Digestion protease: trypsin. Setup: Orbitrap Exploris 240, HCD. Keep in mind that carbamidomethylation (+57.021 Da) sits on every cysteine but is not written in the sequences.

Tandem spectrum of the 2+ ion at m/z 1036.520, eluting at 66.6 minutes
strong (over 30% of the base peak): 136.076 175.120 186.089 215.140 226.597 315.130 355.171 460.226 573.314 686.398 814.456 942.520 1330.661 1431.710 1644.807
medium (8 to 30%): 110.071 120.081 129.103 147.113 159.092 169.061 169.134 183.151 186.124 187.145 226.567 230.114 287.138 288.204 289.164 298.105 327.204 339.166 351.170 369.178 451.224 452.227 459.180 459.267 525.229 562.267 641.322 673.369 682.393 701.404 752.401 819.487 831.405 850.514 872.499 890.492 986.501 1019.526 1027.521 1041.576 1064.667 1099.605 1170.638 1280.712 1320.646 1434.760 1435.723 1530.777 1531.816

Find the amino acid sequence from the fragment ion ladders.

In neutral form, the 2+ precursor at m/z 1036.520 has a mass of 2071.025 Da.

From a start of water plus a proton (19.018), the y ions read from the C-terminal end:
y1 175.120: +156.102 = R
y2 289.164: +114.044 = N
y4 460.226: +171.062 = possibly G + N
y5 573.314: +113.088 = L/I
y6 686.398: +113.084 = L/I
y7 814.456: +128.058 = Q
y8 942.520: +128.064 = Q
y9 1041.576: +99.056 = V
y10 1170.638: +129.062 = E
y11 1330.661: +160.023 = C(+57.02)
y12 1431.710: +101.049 = T
y13 1530.777: +99.067 = V
y14 1644.807: +114.030 = N
Last y ion to MH+: 427.23 = a gap (residues unknown)

b series, read from the N-terminus, starting from a proton (1.007):
b2 186.089: +185.082 = possibly A + N, or G + Q
b3 315.130: +129.041 = E
b? 641.322: +326.192 = a gap (residues unknown)

Between the cleavages of b 315.130 and y 1644.807, by the precursor mass: 113.10 = L/I

The steps fix <185.082>ELNVTCEVQQLL<171.062>NR, where a mass stands for residues that they leave open. L stands for leucine or isoleucine, which have the same mass.

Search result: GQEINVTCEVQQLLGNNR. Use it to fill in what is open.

185.082 = GQ (calculated 185.080)
171.062 = GN (calculated 171.064)
Total: 2071.012 Da calculated, 2071.025 Da from the precursor.

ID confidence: 99%
Peaks accounted for:
* 169.061 = b2-NH3
* 175.120 = y1
* 186.089 = b2
* 287.138 = a3
* 289.164 = y2
* 298.105 = b3-NH3
* 315.130 = b3
* 327.204 = INV internal
* 460.226 = y4
* 525.229 = b5-NH3
* 573.314 = y5
* 641.322 = b6
* 686.398 = y6
* 814.456 = y7
* 942.520 = y8
* 1027.521 = parent-H2O(2+)
* 1041.576 = y9
* 1170.638 = y10
* 1330.661 = y11
* 1431.710 = y12
* 1530.777 = y13
* 1644.807 = y14